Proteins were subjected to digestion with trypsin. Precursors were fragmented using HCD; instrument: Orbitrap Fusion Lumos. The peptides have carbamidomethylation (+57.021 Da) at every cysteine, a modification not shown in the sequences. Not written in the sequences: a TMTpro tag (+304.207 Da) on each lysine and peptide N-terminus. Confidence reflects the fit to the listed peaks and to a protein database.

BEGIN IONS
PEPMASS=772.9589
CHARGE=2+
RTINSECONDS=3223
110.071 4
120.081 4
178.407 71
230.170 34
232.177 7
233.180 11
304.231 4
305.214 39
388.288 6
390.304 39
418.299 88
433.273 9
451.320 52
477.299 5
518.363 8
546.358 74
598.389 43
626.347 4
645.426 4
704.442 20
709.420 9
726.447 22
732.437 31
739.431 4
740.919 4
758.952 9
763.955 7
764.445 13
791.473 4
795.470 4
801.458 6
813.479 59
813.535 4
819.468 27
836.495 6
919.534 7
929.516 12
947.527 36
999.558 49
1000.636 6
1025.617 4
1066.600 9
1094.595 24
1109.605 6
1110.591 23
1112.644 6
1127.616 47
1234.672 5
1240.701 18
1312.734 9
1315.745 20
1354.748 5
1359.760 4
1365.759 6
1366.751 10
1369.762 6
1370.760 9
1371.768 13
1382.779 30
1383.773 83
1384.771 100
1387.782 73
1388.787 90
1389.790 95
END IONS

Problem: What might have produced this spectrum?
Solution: {"IQWSQFK": "near certain"}

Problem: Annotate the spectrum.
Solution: [(120.08, "immonium F"), (305.21, "tag ion"), (390.30, "a1"), (418.30, "b1"), (451.32, "y1"), (518.36, "a2"), (546.36, "b2"), (598.39, "y2"), (704.44, "a3"), (709.42, "y3-17"), (726.45, "y3"), (732.44, "b3"), (763.96, "precursor-18(2+)"), (764.45, "precursor-17(2+)"), (791.47, "a4"), (795.47, "y4-18"), (801.46, "b4-18"), (813.48, "y4"), (819.47, "b4"), (919.53, "a5"), (929.52, "b5-18"), (947.53, "b5"), (999.56, "y5"), (1066.60, "a6"), (1094.60, "b6"), (1109.61, "y6-18"), (1110.59, "y6-17"), (1127.62, "y6")]

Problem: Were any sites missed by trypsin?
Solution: Zero.

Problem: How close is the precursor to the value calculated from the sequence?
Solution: We calculate m/z 772.9577, so the error is +1.6 ppm.

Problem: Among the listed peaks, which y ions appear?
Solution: y1, y2, y3, y4, y5 and y6.